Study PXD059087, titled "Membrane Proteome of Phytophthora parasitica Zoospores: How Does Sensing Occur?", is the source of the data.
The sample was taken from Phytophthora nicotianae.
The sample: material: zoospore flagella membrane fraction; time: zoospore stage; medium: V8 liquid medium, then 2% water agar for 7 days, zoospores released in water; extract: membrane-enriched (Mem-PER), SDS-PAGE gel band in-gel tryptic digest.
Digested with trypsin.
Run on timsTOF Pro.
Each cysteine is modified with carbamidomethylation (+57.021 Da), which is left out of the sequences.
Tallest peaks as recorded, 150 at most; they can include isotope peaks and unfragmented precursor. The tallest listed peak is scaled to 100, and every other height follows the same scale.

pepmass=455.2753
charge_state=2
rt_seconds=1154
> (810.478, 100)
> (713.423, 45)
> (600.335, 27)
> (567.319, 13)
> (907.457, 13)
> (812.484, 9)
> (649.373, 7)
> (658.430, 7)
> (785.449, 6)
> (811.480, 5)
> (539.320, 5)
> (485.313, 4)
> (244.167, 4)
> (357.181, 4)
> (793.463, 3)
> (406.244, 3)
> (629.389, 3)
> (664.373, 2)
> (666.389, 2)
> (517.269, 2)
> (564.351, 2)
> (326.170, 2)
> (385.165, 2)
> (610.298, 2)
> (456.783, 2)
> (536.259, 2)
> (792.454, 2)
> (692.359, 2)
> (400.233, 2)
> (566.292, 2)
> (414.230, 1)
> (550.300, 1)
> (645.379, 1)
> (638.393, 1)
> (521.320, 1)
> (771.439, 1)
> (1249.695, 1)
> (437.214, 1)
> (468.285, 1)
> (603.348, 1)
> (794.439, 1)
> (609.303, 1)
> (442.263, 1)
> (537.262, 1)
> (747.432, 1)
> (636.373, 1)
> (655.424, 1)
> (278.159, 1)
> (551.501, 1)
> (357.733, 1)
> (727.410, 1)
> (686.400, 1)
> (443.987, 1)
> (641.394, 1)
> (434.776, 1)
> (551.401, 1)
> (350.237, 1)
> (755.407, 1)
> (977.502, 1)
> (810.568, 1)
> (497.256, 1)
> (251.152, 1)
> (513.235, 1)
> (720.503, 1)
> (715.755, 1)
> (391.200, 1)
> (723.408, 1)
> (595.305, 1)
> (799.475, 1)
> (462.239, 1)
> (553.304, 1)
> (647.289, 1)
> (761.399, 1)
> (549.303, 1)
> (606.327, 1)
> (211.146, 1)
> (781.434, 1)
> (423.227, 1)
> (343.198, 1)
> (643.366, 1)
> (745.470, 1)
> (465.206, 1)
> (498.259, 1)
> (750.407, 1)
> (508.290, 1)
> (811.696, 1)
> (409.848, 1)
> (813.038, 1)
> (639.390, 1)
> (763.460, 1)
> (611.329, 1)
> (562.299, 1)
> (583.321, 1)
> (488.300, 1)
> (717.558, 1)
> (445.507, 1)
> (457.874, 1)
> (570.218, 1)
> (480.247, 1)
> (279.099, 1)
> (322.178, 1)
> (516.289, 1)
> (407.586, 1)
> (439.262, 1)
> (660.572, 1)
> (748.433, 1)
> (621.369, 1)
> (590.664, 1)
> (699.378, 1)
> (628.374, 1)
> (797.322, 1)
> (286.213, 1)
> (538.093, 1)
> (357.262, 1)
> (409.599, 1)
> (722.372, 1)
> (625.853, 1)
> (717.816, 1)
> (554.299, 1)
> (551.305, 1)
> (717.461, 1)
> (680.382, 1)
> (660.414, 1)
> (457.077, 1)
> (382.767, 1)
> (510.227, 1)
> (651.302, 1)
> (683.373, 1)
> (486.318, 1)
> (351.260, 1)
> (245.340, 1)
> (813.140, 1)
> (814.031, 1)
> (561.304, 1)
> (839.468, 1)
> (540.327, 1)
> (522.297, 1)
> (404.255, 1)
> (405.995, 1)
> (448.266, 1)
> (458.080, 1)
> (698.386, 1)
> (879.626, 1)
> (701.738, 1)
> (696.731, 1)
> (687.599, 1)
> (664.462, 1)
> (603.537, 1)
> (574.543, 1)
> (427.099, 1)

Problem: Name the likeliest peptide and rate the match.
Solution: VPLDQLPK
Confidence: 0.99
Alternatives: none found

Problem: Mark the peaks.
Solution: 244.167: y2 | 485.313: y4 | 600.335: y5 | 713.423: y6 | 810.478: y7 | 553.304: b5 | 666.389: b6 | 468.285: y4-NH3 | 583.321: y5-NH3 | 793.463: y7-NH3 | 638.393: a6 | 211.146: internal PL | 357.181: internal LDQ | 567.319: internal PLDQL | 664.373: internal PLDQLP | 486.318: y4 M+1 | 811.480: y7 M+1